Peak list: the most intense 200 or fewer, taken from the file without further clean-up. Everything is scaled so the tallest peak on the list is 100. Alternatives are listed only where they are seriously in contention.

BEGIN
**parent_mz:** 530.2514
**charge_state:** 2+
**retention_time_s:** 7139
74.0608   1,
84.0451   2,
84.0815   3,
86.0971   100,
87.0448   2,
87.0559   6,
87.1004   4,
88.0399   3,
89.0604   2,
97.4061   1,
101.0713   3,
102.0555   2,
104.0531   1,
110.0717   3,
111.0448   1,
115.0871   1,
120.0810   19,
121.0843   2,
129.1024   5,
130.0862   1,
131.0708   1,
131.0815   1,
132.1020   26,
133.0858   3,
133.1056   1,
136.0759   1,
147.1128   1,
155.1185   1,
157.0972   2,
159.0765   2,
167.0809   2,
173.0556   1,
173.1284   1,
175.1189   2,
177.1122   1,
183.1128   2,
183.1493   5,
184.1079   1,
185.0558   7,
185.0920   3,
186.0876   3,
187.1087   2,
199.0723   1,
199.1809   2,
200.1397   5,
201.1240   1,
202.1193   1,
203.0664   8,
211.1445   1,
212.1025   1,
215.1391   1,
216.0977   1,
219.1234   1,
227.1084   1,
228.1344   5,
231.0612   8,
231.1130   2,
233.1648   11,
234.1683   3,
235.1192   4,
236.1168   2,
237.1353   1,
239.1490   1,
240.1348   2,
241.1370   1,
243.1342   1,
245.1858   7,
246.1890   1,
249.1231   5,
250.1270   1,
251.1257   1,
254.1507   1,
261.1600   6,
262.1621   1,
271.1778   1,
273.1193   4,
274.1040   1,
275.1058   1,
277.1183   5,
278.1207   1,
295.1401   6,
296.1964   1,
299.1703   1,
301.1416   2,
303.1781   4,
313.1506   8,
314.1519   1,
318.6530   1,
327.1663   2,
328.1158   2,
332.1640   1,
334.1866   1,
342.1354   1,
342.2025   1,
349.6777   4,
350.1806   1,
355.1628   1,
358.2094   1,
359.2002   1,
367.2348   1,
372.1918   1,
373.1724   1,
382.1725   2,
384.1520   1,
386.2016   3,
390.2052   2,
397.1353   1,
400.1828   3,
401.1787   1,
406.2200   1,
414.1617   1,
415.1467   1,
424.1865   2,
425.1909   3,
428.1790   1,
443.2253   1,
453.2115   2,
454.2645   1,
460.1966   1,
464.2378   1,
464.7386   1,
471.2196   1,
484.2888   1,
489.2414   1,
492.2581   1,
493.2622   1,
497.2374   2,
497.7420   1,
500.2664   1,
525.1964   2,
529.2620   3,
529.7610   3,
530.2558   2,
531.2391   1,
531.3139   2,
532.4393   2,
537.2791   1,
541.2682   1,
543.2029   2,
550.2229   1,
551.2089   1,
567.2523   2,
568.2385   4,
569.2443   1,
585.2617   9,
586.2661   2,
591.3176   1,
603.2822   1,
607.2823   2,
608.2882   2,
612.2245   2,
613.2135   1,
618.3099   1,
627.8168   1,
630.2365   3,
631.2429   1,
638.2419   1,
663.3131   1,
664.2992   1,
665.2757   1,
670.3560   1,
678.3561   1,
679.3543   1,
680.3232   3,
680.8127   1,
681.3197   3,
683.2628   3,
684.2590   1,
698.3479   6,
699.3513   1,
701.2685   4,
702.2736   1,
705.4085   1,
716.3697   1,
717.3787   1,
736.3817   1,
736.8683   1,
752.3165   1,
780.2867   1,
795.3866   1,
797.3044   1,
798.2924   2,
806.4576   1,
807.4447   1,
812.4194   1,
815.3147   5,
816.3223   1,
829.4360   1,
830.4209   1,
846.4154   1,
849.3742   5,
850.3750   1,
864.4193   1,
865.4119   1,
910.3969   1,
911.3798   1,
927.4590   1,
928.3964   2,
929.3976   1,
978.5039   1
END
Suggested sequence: DDPSQSANLL
Probability: 99%
Modifications: none; Elemental formula: C43H70N12O19; Intensity explained: 54%; Source protein: Immunoglobulin G-binding protein A (spa, P38507); Protein's organism: Staphylococcus aureus; Residues whose order the peaks leave open: none
Fragment annotation:
84.0451,imm Q-NH3
86.0971,imm L/I
87.0559,imm N
87.1004,imm L/I iso1
88.0399,a1
101.0713,imm Q
131.0815,internal SA-CO
132.1020,y1
133.1056,y1 iso1
157.0972,internal PS-CO
159.0765,internal SA
167.0809,internal PS-H2O
185.0920,internal PS
186.0876,internal AN
200.1397,internal NL-CO
203.0664,a2
216.0977,internal SQ
228.1344,internal NL
231.0612,b2
245.1858,y2
246.1890,y2 iso1
273.1193,internal SAN
295.1401,internal PSQ-H2O
299.1703,internal ANL
313.1506,internal PSQ
314.1519,internal PSQ iso1
328.1158,b3
342.2025,y3-NH3
386.2016,internal SANL
397.1353,b4-H2O
400.1828,internal PSQS
401.1787,internal QSAN
415.1467,b4
428.1790,internal DPSQ
471.2196,internal PSQSA
500.2664,y5-NH3
525.1964,b5-H2O
543.2029,b5
585.2617,internal PSQSAN
586.2661,internal PSQSAN iso1
612.2245,b6-H2O
613.2135,b6-NH3
630.2365,b6
631.2429,b6 iso1
683.2628,b7-H2O
701.2685,b7
702.2736,b7 iso1
797.3044,b8-H2O
798.2924,b8-NH3
812.4194,y8-NH3
815.3147,b8
816.3223,b8 iso1
829.4360,y8
910.3969,b9-H2O
911.3798,b9-NH3
928.3964,b9
929.3976,b9 iso1

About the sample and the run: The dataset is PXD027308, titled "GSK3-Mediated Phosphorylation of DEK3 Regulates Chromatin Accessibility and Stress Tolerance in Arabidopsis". The analysed material came from Arabidopsis thaliana. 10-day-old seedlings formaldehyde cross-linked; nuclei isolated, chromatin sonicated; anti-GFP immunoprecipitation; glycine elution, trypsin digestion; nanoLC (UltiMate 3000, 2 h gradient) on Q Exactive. Sample details: material: seedling nuclei; time: 10 days old; genotype: DEK3 T313D-GFP (phospho-mimic); treatment: GFP immunoprecipitation; extract: anti-GFP pull-down of cross-linked nuclear extract. Digestion: trypsin. Mass spectrometer Q Exactive, fragmentation HCD.